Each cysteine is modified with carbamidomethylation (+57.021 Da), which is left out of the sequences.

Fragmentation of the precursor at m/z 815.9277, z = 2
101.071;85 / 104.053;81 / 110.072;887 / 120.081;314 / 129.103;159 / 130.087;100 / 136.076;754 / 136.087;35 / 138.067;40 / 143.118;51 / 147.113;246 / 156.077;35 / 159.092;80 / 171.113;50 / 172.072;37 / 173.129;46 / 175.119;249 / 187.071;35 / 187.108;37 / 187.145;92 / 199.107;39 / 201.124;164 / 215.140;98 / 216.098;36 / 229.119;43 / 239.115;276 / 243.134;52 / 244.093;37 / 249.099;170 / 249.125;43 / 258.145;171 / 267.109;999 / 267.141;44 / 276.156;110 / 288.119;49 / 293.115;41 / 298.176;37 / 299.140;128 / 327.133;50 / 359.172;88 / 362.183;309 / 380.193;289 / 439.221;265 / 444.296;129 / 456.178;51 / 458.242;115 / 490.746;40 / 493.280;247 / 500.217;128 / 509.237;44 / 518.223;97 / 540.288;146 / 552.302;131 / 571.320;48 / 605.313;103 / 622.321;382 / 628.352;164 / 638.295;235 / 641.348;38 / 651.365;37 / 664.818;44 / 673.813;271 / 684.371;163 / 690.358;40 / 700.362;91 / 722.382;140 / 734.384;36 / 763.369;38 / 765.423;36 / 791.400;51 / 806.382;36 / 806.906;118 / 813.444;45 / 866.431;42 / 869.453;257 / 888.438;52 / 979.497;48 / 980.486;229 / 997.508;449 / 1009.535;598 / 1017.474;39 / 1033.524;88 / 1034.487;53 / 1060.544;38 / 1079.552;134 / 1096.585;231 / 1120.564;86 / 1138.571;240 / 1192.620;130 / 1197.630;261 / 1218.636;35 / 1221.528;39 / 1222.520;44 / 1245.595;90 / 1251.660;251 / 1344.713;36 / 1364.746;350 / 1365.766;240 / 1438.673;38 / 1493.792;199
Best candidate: HELLQ[Deamidated]PFNVLYEK
Posterior probability: 0.99
Mods: deamidation on Q5
Monoisotopic mass: 1629.8403 Da
Precursor mass error: +0.4 ppm
Share of listed intensity explained: 59%
Bonds covered: 11 of 12
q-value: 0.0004
Observed mass: 1629.841 Da
Stretches of unproven order: P6-F7
Fragment assignments:
| m/z | ion |
|---|---|
| 147.113 | y_1 |
| 276.156 | y_2 |
| 439.221 | y_3 |
| 552.302 | y_4 |
| 651.365 | y_5 |
| 765.423 | y_6 |
| 1009.535 | y_8 |
| 1138.571 | y_9 |
| 1251.660 | y_10 |
| 1364.746 | y_11 |
| 1493.792 | y_12 |
| 267.109 | b_2 |
| 380.193 | b_3 |
| 493.280 | b_4 |
| 622.321 | b_5 |
| 980.486 | b_8 |
| 490.746 | b_8²⁺ |
| 1079.552 | b_9 |
| 129.103 | y_1-H2O |
| 130.087 | y_1-NH3 |
| 258.145 | y_2-H2O |
| 1120.564 | y_9-H2O |
| 249.099 | b_2-H2O |
| 362.183 | b_3-H2O |
| 239.115 | a_2 |
| 215.140 | int(EL-CO) |
| 243.134 | int(EL) |
| 293.115 | int(YE) |
| 359.172 | int(PFN) |
| 458.242 | int(PFNV) |
| 571.320 | int(PFNVL) |
| 734.384 | int(PFNVLY) |
| 110.072 | Imm-H |
| 120.081 | Imm-F |
| 136.076 | Imm-Y |

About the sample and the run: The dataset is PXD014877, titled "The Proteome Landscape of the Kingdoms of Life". Sample conditions: organism: Gallus gallus; fraction: high-pH fraction 7. Proteolysis was carried out with trypsin. Spectra were recorded on Q Exactive using HCD fragmentation.